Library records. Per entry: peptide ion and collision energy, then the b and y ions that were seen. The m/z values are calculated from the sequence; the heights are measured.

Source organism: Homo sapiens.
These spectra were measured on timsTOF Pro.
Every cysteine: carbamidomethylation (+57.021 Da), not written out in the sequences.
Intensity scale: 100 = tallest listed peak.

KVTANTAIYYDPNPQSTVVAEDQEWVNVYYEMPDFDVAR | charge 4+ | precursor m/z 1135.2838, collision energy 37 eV
345.2245	68	y3
410.2034	6	y7^2
460.2514	47	y4
475.7237	53	y8^2
514.2984	54	b5
563.3006	100	b10^2
620.8140	53	b11^2
686.3832	28	b7
703.3083	46	y11^2
722.3468	51	y6
726.3619	30	b13^2
752.8425	51	y12^2
774.8883	72	b14^2
799.4672	46	b8
809.8640	78	y13^2
819.3995	95	y7
838.9175	35	b15^2
859.3981	34	y14^2
882.4336	44	b16^2
932.9574	72	b17^2
950.4400	53	y8
952.4378	42	y15^2
962.5306	59	b9
982.4916	45	b18^2
1032.0259	67	b19^2
1067.5444	32	b20^2
1079.4827	31	y9
1125.5939	47	b10
1132.0657	60	b21^2
1238.5417	53	y20^2
1240.6208	29	b11
1242.5459	47	y10
1405.6093	37	y11
1451.7166	19	b13
1460.7036	45	b26^2
1618.7206	28	y13

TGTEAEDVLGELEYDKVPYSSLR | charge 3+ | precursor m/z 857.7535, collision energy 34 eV
288.2030	61	y2
361.6952	47	y6^2
389.1667	68	b4
460.2038	24	b5
589.2464	34	b6
614.3220	55	y10^2
625.3304	75	y5
704.2733	30	b7
722.3832	100	y6
735.3854	30	y12^2
803.3417	43	b8
821.4516	40	y7
828.4174	51	y14^2
884.9594	53	y15^2
916.4258	46	b9
925.4387	33	b17^2
934.4937	73	y16^2
949.5466	27	y8
973.9651	6	b18^2
992.0071	78	y17^2
1056.5284	84	y18^2
1064.5735	26	y9
1092.0470	47	y19^2
1142.5288	52	b21^2
1156.5682	34	y20^2
1655.8275	13	y14

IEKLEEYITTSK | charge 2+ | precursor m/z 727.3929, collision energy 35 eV
234.1448	84	y2
243.1339	64	b2
335.1925	28	y3
371.2289	69	b3
436.2402	76	y4
484.3130	61	b4
549.3243	54	y5
613.3555	74	b5
712.3876	73	y6
742.3981	97	b6
841.4302	95	y7
905.4615	100	b7
970.4728	60	y8
1018.5455	84	b8
1083.5569	70	y9
1211.6519	21	y10
1340.6943	47	y11

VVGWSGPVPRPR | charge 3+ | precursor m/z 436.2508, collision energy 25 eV
256.1656	36	b3
272.1717	31	y2
389.7378	41	y7^2
433.2538	60	y8^2
525.3256	21	y4
526.2934	34	y9^2
554.8041	100	y10^2
604.3384	41	y11^2
624.3940	33	y5
721.4468	21	y6
778.4683	26	y7
865.5002	18	y8

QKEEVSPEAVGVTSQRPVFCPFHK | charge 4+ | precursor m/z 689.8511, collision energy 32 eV
386.2034	24	b3
464.2245	46	b8^2
499.7431	100	b9^2
516.2602	15	y8^2
528.2929	37	y4
577.7880	16	b11^2
614.3144	25	b5
701.3464	12	b6
701.8561	30	y11^2
752.3799	25	y12^2
801.9141	32	y13^2
830.4249	39	y14^2
835.3920	16	y6
879.9590	20	y15^2
915.4776	16	y16^2
927.4418	22	b8
979.9989	27	y17^2
998.4789	27	b9
1028.5253	27	y18^2
1072.0413	25	y19^2
1154.5688	19	b11

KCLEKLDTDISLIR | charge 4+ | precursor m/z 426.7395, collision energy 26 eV
288.2030	57	y2
401.2871	87	y3
488.3191	78	y4
531.2595	84	b4
601.4032	100	y5
887.4655	36	b7

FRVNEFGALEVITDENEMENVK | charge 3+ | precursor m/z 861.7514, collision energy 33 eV
246.1812	42	y2
259.1477	57	b4^2
360.2242	67	y3
403.2452	43	b3
461.2325	38	b8^2
489.2667	47	y4
517.2881	30	b4
517.7745	43	b9^2
554.2348	50	y9^2
582.2958	100	b10^2
620.3073	42	y5
631.8300	48	b11^2
661.3007	21	y11^2
688.3721	44	b12^2
710.8348	45	y12^2
738.8959	7	b13^2
775.3561	43	y13^2
796.4094	54	b14^2
831.8982	53	y14^2
850.4206	62	b7
863.3928	15	y7
867.4167	62	y15^2
917.9521	38	b16^2
921.4577	42	b8
982.4734	59	b17^2
992.4354	49	y8
1034.5417	35	b9
1107.4623	38	y9
1112.5150	6	b19^2
1163.5844	34	b10
1208.5100	46	y10
1218.5892	28	y21^2
1262.6528	44	b11
1375.7368	27	b12